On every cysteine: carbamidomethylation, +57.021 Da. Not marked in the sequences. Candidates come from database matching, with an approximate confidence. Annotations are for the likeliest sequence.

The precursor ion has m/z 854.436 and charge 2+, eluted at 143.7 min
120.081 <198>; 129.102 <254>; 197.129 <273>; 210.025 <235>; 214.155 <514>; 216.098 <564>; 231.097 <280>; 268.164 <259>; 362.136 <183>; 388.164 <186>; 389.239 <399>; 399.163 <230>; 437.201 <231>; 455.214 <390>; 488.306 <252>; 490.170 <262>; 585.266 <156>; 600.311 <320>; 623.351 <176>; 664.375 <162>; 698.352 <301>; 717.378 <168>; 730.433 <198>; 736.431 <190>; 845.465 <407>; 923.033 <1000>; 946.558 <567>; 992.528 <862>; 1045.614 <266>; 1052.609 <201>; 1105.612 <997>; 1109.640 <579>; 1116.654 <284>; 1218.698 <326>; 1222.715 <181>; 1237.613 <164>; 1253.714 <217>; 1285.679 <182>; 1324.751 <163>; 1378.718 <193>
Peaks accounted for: y3 +LEK (389.239), y4 +V (488.306), y6 +EL (730.433), y7 +D (845.465), y8 +F (992.528), y9 +L (1105.612), y10 +I (1218.698), y11 +C (1378.718), b2 +NT (216.098), b4 +NC (490.170), y1-H2O (129.102), internal NCI (388.164), imm F (120.081)
Best match: NTNCILFDELVLEK
Assignment confidence: near certain
Runners-up: nothing close
Formula: C75H122N18O25S; Calculated mass: 1706.8549 Da; Matched intensity: 39%; Bond coverage: 9 of 13; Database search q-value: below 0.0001; Taxon: Caenorhabditis elegans

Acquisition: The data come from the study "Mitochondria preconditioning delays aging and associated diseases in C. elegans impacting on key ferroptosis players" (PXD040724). Sample: Caenorhabditis elegans. Sample conditions: material: whole worms; extract: tryptic digest of worm lysate. Proteolytic enzyme: trypsin. Acquisition was done on Q Exactive.